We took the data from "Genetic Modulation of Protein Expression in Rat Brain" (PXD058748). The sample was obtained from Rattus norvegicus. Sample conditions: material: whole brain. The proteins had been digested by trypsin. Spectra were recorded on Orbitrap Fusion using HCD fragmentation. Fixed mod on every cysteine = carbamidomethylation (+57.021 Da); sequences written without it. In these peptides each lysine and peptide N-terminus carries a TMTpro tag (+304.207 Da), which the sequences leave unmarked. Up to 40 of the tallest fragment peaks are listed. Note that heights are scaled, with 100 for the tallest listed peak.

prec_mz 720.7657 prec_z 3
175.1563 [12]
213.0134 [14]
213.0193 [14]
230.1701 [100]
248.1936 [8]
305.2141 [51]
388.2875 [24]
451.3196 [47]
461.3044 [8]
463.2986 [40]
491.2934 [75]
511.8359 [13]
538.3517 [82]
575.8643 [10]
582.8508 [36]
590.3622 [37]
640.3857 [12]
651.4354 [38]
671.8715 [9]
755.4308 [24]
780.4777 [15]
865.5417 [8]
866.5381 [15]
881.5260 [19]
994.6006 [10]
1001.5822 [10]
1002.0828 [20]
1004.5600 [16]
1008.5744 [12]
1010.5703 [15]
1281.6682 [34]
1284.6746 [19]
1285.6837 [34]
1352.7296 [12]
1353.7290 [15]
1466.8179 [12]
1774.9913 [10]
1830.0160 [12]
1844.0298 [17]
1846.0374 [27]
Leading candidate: WVKQETEISK - almost certain
Modifications: only the fixed ones
Formula: C80[13C]21H165N17[15N]6O27
Theoretical neutral mass: 2159.2772 Da
Error: -0.9 ppm
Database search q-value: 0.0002
Source protein: Adaptin ear-binding coat-associated protein 1 (Necap1, P69682)
Residues: 129-138
Protein's organism: Rattus norvegicus
Precursor neutral mass: 2159.275 Da
Stretches of unproven order: none
Peak annotations: {"whole tag": 305.2141, "y1": 451.3196, "a1": 463.2986, "b1": 491.2934, "b3(2+)": 511.8359, "y2": 538.3517, "b4(2+)": 575.8643, "b2": 590.3622, "b5(2+)": 640.3857, "y3": 651.4354, "b7(2+)": 755.4308, "y4": 780.4777, "y5": 881.5260, "y6": 1010.5703}